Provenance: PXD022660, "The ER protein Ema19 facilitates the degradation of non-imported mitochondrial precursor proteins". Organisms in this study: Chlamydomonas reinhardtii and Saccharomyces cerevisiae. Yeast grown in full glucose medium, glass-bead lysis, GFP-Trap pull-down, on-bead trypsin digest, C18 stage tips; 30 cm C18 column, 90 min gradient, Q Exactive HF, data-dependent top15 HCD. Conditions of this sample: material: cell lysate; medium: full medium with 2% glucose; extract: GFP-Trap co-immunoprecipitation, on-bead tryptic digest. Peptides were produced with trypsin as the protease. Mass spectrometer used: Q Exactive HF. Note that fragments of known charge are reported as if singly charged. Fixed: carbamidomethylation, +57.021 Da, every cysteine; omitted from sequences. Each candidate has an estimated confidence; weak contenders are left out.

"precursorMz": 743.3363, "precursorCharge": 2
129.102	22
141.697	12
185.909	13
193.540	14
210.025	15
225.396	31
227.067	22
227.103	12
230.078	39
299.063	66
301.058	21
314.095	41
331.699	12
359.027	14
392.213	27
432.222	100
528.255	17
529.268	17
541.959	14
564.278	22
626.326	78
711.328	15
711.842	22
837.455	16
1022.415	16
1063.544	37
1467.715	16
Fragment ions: y4 (392.213), y5 (529.268), y6 (626.326), y10 2+ (564.278), y1-H2O (129.102), y8-CH4SO (837.455), b2-H2O (227.067)
Best match: [Acetyl]-SDNPEM[Oxidation]KPHGTSK 90%
Formula: C60H96N18O24S
Cleavages seen: 4 of 12
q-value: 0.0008
From protein: Phosphatidate cytidylyltransferase (CDS1, P38221)
Species: Saccharomyces cerevisiae
Measured neutral mass: 1484.658 Da
Stretches of unproven order: S1-N3, P4-K7, G10-K13